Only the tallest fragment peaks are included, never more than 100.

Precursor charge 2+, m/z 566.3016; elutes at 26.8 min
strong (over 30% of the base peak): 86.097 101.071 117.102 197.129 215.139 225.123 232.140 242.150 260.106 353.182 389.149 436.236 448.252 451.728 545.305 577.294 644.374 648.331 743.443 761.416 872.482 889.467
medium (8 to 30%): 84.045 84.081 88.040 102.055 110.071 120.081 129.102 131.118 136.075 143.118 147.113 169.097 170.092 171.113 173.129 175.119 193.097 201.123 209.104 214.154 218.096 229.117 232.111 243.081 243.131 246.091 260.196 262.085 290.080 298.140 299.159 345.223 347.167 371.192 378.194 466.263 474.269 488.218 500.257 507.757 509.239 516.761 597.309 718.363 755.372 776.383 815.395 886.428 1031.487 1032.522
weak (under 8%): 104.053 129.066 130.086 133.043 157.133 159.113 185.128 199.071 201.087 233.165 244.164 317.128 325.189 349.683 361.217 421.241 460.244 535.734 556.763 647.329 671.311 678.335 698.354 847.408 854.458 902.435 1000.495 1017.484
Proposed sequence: ELQLAESSVR [very high, 99%]
Theoretical neutral mass: 1130.5932 Da
Precursor error: -4.0 ppm
Intensity explained: 36%
From protein: Lamin (PSYICH_LOCUS3194, A0A9P0CK42)
Organism: Psylliodes chrysocephalus
Measured neutral mass: 1130.589 Da
Order not fixed by the main ion series: E1-L2, S8-V9
Matched peaks: immonium E-H2O 84.045 | immonium L/I 86.097 | immonium Q 101.071 | a1 102.055 | y1 175.119 | a2 215.139 | b2-H2O 225.123 | b2 243.131 | b3-H2O 353.182 | y3 361.217 | b3 371.192 | y8-H2O^2 436.236 | y4 448.252 | b4-H2O 466.263 | y5 577.294 | y6 648.331 | y7 761.416 | y8 889.467
Looks chimeric with: VC(cam)EVVAEVAR [z=2] - b2 260.106 | y3 345.223 | b3 389.149 | y4 474.269 | b4 488.218 | y5 545.305 | y6 644.374 | y7 743.443 | y8 872.482 | b8 886.428

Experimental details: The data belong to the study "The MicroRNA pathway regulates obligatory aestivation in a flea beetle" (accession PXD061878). Material from Psylliodes chrysocephalus was analysed. Experimental condition: material: whole body, adult females (pool of 4). The protease here was trypsin. Recorded with HCD fragmentation (instrument: Q Exactive).